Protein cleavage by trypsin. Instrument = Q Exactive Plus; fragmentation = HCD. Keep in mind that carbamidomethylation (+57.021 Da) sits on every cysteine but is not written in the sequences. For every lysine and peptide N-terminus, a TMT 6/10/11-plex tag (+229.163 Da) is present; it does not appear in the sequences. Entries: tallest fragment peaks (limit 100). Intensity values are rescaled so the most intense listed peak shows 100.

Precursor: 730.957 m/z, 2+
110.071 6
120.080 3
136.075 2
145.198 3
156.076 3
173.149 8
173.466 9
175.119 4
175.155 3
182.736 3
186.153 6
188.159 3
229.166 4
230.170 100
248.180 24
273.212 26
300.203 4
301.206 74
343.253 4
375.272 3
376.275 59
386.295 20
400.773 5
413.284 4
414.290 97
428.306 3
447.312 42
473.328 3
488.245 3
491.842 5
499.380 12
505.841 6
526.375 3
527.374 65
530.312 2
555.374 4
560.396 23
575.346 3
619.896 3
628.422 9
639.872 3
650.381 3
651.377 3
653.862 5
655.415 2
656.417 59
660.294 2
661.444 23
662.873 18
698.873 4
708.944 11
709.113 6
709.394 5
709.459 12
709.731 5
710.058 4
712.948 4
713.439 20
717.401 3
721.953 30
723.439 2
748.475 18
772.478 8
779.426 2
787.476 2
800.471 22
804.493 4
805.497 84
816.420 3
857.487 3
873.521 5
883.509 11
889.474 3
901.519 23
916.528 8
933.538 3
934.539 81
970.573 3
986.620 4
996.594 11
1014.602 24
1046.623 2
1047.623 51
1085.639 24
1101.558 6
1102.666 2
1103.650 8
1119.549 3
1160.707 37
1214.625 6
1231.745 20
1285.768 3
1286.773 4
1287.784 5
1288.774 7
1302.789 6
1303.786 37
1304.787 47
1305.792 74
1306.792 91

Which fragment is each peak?
230.170 (cleaved tag) | 273.212 (a1) | 301.206 (b1) | 376.275 (y1) | 386.295 (a2) | 414.290 (b2) | 447.312 (y2) | 499.380 (a3) | 527.374 (b3) | 560.396 (y3) | 628.422 (a4) | 656.417 (b4) | 661.444 (y4) | 713.439 (b5) | 721.953 (precursor-H2O 2+) | 748.475 (y5) | 772.478 (a6) | 800.471 (b6) | 805.497 (y6) | 873.521 (a7) | 883.509 (b7-H2O) | 901.519 (b7) | 916.528 (y7-H2O) | 934.539 (y7) | 996.594 (b8-H2O) | 1014.602 (b8) | 1047.623 (y8) | 1085.639 (b9) | 1160.707 (y9)

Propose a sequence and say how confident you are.
* ALIEGSTLAK (near certain, 99%)

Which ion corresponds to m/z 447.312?
m/z 447.312, ion y2, the last 2 residues (AK), charge 1+.